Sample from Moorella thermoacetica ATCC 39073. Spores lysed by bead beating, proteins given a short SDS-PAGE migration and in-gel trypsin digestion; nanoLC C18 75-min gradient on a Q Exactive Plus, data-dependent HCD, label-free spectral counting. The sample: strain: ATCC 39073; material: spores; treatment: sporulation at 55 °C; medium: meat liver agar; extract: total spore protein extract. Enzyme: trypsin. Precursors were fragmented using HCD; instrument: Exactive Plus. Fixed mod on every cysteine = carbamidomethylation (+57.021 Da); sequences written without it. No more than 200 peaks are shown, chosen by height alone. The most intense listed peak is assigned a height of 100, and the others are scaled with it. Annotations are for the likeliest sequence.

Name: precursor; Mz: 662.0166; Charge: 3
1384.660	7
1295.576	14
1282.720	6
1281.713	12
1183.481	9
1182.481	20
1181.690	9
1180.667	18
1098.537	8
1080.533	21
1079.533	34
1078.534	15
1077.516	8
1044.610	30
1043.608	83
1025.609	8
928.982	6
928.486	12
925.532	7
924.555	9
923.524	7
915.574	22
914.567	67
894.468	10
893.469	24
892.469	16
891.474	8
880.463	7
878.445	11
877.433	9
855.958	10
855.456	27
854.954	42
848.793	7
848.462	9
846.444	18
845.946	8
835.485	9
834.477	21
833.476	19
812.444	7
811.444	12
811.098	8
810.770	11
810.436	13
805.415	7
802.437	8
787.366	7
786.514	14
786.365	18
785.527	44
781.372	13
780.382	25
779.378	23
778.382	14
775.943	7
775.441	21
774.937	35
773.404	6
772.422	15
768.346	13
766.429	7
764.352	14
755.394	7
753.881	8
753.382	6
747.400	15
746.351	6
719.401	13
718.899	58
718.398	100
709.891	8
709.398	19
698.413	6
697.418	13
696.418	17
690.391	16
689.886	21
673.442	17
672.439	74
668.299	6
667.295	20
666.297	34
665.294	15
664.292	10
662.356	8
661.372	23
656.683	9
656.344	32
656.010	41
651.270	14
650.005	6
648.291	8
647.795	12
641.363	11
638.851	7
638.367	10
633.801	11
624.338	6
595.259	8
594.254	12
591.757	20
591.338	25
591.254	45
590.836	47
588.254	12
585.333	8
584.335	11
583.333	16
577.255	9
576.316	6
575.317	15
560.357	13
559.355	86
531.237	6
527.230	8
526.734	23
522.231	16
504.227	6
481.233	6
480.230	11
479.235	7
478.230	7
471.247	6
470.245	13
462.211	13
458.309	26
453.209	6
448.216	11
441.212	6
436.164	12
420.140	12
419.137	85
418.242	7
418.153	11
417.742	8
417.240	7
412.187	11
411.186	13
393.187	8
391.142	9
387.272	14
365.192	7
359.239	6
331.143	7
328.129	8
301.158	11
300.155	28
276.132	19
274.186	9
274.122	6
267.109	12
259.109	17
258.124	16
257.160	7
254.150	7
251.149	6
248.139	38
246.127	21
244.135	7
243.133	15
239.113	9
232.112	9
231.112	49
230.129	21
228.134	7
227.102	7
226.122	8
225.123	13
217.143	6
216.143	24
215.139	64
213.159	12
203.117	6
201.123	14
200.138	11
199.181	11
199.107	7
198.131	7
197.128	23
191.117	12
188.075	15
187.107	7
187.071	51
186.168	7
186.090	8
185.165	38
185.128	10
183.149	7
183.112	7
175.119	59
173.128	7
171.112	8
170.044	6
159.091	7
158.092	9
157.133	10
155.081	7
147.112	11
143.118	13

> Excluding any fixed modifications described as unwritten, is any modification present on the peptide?
No modifications to list.

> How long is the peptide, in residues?
The peptide is 17 residues long.

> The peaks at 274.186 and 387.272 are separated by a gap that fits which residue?
gap=113.086; residue=leucine or isoleucine (L/I); residue mass=113.084

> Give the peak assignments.
175.12 (y1), 274.19 (y2), 387.27 (y3), 458.31 (y4), 559.36 (y5), 672.44 (y6), 785.53 (y7), 914.57 (y8), 1043.61 (y9), 1180.67 (y10), 590.84 (y10++), 1281.71 (y11), 641.36 (y11++), 689.89 (y12++), 718.40 (y13++), 774.94 (y14++), 854.95 (y15++), 928.49 (y16++), 276.13 (b2), 436.16 (b3), 158.09 (y1-NH3), 257.16 (y2-NH3), 709.40 (y13-H2O++), 709.89 (y13-NH3++), 766.43 (y14-NH3++), 845.95 (y15-H2O++), 846.44 (y15-NH3++), 258.12 (b2-H2O), 259.11 (b2-NH3), 418.15 (b3-H2O), 419.14 (b3-NH3), 531.24 (b4-H2O), 588.25 (b5-H2O), 786.37 (b7-H2O), 462.21 (b8-H2O++), 526.73 (b9-H2O++), 1182.48 (b10-NH3), 591.25 (b10-H2O++), 1295.58 (b11-NH3), 647.80 (b11-H2O++), 248.14 (a2), 656.01 (parent-H2O+++), 143.12 (int(LG-CO)), 155.08 (int(GP)), 157.13 (int(AL-CO)), 171.11 (int(LG)), 185.13 (int(AL)), 185.17 (int(LV-CO)), 197.13 (int(IT-H2O)), 199.11 (int(PT)), 213.16 (int(LV)), 215.14 (int(IT)), 225.12 (int(EI-H2O)), 239.11 (int(TH)), 243.13 (int(EI)), 246.13 (int(CL-CO)), 267.11 (int(HE)), 274.12 (int(CL)), 331.14 (int(CLG)), 393.19 (int(GPTH)), 594.25 (int(PTHEE)), 186.17 (int(LV-CO) 13C), 198.13 (int(IT-H2O) 13C), 216.14 (int(IT) 13C), 420.14 (b3-NH3 13C), 560.36 (y5 13C), 591.34 (y10++ 13C), 591.76 (b10-H2O++ 13C), 595.26 (int(PTHEE) 13C), 648.29 (b11-H2O++ 13C), 656.34 (parent-H2O+++ 13C), 656.68 (parent-H2O+++ 13C2), 673.44 (y6 13C), 690.39 (y12++ 13C), 718.90 (y13++ 13C), 719.40 (y13++ 13C2), 775.44 (y14++ 13C), 775.94 (y14++ 13C2), 787.37 (b7-H2O 13C), 855.46 (y15++ 13C), 855.96 (y15++ 13C2), 915.57 (y8 13C), 928.98 (y16++ 13C), 1044.61 (y9 13C), 1183.48 (b10-NH3 13C), 1282.72 (y11 13C)

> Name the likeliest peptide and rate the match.
QFCLGPTHEEIITALVR
ID confidence: 0.99

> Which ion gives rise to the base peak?
m/z 718.398 is due to y13++, that is, the last 13 residues (GPTHEEIITALVR), charge 2+.

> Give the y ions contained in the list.
y1, y2, y3, y4, y5, y6, y7, y8, y9, y10, y11, y12, y13, y14, y15 and y16.

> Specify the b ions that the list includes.
b2 and b3.